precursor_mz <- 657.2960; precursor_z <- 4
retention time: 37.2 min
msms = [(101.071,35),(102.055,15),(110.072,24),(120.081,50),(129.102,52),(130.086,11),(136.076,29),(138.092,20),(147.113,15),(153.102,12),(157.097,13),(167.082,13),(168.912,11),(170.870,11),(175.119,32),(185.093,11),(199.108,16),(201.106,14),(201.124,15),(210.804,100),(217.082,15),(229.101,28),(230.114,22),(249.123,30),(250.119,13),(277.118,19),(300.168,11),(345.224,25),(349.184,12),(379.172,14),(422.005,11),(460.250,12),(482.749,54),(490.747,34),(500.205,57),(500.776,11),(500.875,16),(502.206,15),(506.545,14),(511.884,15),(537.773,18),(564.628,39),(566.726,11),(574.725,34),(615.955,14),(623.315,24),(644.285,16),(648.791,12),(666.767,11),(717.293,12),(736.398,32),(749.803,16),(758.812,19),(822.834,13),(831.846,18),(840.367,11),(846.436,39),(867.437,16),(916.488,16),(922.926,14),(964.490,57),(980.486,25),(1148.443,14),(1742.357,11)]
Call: RYGHNEM(+15.99)DEPSTTQPMLYDAVR [confident]
Mods: oxidation on M7 | Chemical formula: C110H168N32O39S2 | Precursor mass error: -1.5 ppm | Bond coverage: 11 of 21 | Source protein: 2-oxoglutarate dehydrogenase E1 component (odhA, P23129) | Stretches of unproven order: R1-E6, M7-E9, P10-S11, T13-Q14, A20-V21
Marked peaks: 101.071 imm. Q, 102.055 imm. E, 110.072 imm. H, 136.076 imm. Y, 175.119 y1, 345.224 y3, 379.172 b6^2, 460.250 y4, 482.749 y8^2, 537.773 y9-H2O^2, 574.725 b9^2, 623.315 y5, 666.767 b11^2, 717.293 b12^2, 736.398 y6, 758.812 b13-H2O^2, 822.834 b14-H2O^2, 831.846 b14^2, 867.437 y7, 964.490 y8, 1148.443 b9

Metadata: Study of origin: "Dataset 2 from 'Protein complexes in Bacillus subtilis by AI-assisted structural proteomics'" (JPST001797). Species sampled: Bacillus subtilis subsp. subtilis str. 168. Recorded for this sample: strain: 168; material: cell debris (insoluble fraction); treatment: in-cell crosslinking with DSSO; fraction: SCX 14. The sample was digested using trypsin. Instrument = Q Exactive HF.